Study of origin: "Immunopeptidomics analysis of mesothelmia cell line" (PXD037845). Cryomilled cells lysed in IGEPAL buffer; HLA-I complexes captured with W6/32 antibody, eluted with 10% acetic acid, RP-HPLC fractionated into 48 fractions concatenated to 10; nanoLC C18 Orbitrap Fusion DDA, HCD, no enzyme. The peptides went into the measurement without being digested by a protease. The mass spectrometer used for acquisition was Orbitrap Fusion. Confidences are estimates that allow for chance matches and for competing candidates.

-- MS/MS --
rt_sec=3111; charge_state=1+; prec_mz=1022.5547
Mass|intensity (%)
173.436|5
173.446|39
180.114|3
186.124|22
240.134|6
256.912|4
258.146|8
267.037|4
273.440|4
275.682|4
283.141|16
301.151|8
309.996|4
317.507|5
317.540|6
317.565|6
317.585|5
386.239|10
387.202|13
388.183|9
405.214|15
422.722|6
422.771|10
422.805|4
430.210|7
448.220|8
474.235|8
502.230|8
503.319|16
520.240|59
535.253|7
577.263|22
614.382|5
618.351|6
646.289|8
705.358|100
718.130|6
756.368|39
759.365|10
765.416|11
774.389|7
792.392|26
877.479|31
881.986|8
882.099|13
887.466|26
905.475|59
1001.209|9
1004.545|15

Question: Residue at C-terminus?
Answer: V (valine).

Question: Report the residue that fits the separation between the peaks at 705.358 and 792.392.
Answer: The spacing comes out at 87.034. That corresponds to serine (S), residue mass 87.032.

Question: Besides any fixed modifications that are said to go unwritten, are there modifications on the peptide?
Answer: No.

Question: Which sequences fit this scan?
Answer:
  KEFDGKSLV [confident]

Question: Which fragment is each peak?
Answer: {"y5": 503.319, "y6": 618.351, "y7": 765.416, "b2": 258.146, "b3": 405.214, "b4": 520.240, "b5": 577.263, "b6": 705.358, "b7": 792.392, "b8": 905.475, "b4-18": 502.230, "b8-18": 887.466, "a8": 877.479, "precursor-18": 1004.545, "internal GK": 186.124, "internal DGK": 301.151, "internal GKSL": 386.239, "internal DGKS": 388.183, "internal FDGK": 448.220}

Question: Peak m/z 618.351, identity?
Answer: The ion at m/z 618.351 is y6, corresponding to the last 6 residues (DGKSLV), charge 1+.

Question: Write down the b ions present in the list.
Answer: b2, b3, b4, b5, b6, b7 and b8.

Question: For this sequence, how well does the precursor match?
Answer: Theoretical m/z = 1022.5517, thus error = +2.9 ppm.